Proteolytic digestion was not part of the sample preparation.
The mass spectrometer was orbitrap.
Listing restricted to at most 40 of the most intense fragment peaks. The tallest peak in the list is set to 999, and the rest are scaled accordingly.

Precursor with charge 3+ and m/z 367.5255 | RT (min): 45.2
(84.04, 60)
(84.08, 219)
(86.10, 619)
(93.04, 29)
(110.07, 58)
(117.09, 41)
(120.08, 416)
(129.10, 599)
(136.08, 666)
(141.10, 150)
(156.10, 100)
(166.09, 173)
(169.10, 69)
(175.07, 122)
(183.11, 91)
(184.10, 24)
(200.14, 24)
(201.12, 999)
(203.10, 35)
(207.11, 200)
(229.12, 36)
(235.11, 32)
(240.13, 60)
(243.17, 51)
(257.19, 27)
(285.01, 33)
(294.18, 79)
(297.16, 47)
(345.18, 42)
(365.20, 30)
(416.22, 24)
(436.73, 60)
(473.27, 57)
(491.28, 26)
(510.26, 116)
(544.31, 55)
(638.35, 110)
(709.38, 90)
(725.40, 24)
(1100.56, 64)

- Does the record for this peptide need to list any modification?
  No, none.

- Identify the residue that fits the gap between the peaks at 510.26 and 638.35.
  That is a gap of 128.09, so it matches lysine (K) (residue mass 128.09).

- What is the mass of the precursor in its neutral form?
  Neutral mass = 3 × (m/z − 1.00728) = 1099.555 Da.

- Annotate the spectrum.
  166.09 y1+ | 294.18 y2+ | 510.26 y4+ | 638.35 y5+ | 709.38 y6+ | 436.73 y7++ | 229.12 b2+ | 201.12 a2+ | 1100.56 parent+ | 200.14 int(AK) | 207.11 int(YA-CO) | 235.11 int(YA) | 345.18 int(KSE) | 416.22 int(AKSE) | 473.27 int(KSEK) | 84.04 immonium E-H2O | 84.08 immonium K-NH3 | 86.10 immonium L/I | 120.08 immonium F | 136.08 immonium Y

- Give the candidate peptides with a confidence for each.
  * DIYAKSEKF 99%

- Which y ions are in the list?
  y1, y2, y4, y5, y6 and y7.

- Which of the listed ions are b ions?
  b2.

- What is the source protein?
  Protein RRP5 homolog (PDCD11, Q14690), residues 1699 to 1707.

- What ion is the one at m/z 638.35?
  The signal at m/z 638.35 corresponds to y5+, namely the last 5 residues (KSEKF), charge 1+.